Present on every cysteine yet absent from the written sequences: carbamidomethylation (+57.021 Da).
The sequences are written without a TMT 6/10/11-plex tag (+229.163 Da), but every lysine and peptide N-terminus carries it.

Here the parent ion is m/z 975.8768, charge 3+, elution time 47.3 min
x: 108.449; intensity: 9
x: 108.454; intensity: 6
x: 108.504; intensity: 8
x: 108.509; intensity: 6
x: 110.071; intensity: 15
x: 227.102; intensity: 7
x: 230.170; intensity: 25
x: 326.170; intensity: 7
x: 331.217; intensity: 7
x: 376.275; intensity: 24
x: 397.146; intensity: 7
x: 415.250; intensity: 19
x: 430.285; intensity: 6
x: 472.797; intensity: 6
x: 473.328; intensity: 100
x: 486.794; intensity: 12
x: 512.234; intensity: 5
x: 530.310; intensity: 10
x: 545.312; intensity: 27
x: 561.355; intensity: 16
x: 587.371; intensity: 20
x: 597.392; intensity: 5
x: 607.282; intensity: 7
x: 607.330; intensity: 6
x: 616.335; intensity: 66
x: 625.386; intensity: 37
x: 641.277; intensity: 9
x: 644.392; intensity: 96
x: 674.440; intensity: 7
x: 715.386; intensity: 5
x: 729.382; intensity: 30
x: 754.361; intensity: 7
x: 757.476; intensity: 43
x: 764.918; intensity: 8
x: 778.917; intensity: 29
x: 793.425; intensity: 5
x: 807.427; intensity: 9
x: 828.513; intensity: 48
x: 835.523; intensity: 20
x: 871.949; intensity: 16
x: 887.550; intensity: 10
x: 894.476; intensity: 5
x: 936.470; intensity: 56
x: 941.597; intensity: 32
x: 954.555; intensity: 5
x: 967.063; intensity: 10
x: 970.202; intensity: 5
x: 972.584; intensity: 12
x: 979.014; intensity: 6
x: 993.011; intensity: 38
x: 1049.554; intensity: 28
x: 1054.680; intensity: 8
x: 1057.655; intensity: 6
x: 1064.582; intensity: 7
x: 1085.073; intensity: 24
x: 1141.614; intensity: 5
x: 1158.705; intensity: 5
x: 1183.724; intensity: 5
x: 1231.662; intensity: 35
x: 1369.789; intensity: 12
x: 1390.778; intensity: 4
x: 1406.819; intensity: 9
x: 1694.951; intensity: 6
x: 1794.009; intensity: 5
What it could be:
1. GQPLPLHSGDPEVGEEILAIGNPK (99%)
Bonds covered: 18 of 23
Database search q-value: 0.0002
Protein: Trypsin-like peptidase domain-containing protein (DQK91_21055, A0A6P1ZCA3)
Position in protein: 118-141
Residues the ladder does not order: G1-Q2, P3-L4, P5-L6, G9-D10, P11-E12
Ions assigned:
x: 108.449; intensity: 9; label: ?
x: 108.454; intensity: 6; label: ?
x: 108.504; intensity: 8; label: ?
x: 108.509; intensity: 6; label: ?
x: 110.071; intensity: 15; label: H immonium
x: 227.102; intensity: 7; label: int PE
x: 230.170; intensity: 25; label: whole tag
x: 326.170; intensity: 7; label: int PEV
x: 331.217; intensity: 7; label: ?
x: 376.275; intensity: 24; label: y1
x: 397.146; intensity: 7; label: int HSGD
x: 415.250; intensity: 19; label: b2
x: 430.285; intensity: 6; label: ?
x: 472.797; intensity: 6; label: ?
x: 473.328; intensity: 100; label: y2
x: 486.794; intensity: 12; label: b7²⁺
x: 512.234; intensity: 5; label: int PEVGE
x: 530.310; intensity: 10; label: b8²⁺
x: 545.312; intensity: 27; label: ?
x: 561.355; intensity: 16; label: ?
x: 587.371; intensity: 20; label: y3
x: 597.392; intensity: 5; label: a4
x: 607.282; intensity: 7; label: int PLHSGD
x: 607.330; intensity: 6; label: b10-H2O²⁺
x: 616.335; intensity: 66; label: b10²⁺
x: 625.386; intensity: 37; label: b4
x: 641.277; intensity: 9; label: int PEVGEE
x: 644.392; intensity: 96; label: y4
x: 674.440; intensity: 7; label: ?
x: 715.386; intensity: 5; label: ?
x: 729.382; intensity: 30; label: b12²⁺
x: 754.361; intensity: 7; label: ?
x: 757.476; intensity: 43; label: y5
x: 764.918; intensity: 8; label: ?
x: 778.917; intensity: 29; label: b13²⁺
x: 793.425; intensity: 5; label: ?
x: 807.427; intensity: 9; label: b14²⁺
x: 828.513; intensity: 48; label: y6
x: 835.523; intensity: 20; label: b6
x: 871.949; intensity: 16; label: b15²⁺
x: 887.550; intensity: 10; label: ?
x: 894.476; intensity: 5; label: ?
x: 936.470; intensity: 56; label: b16²⁺
x: 941.597; intensity: 32; label: y7
x: 954.555; intensity: 5; label: ?
x: 967.063; intensity: 10; label: ?
x: 970.202; intensity: 5; label: parent-NH3³⁺
x: 972.584; intensity: 12; label: b7
x: 979.014; intensity: 6; label: ?
x: 993.011; intensity: 38; label: b17²⁺
x: 1049.554; intensity: 28; label: b18²⁺
x: 1054.680; intensity: 8; label: y8
x: 1057.655; intensity: 6; label: ?
x: 1064.582; intensity: 7; label: ?
x: 1085.073; intensity: 24; label: b19²⁺
x: 1141.614; intensity: 5; label: b20²⁺
x: 1158.705; intensity: 5; label: ?
x: 1183.724; intensity: 5; label: y9
x: 1231.662; intensity: 35; label: b10
x: 1369.789; intensity: 12; label: y11
x: 1390.778; intensity: 4; label: ?
x: 1406.819; intensity: 9; label: ?
x: 1694.951; intensity: 6; label: y14
x: 1794.009; intensity: 5; label: ?

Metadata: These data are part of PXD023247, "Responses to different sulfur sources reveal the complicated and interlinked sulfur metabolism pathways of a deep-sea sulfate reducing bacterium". The material is from Oceanidesulfovibrio marinus. Experimental condition: run type: fraction series; strain: CS1; material: cells. Digestion protease: trypsin. Precursors were fragmented using HCD; instrument: Q Exactive Plus.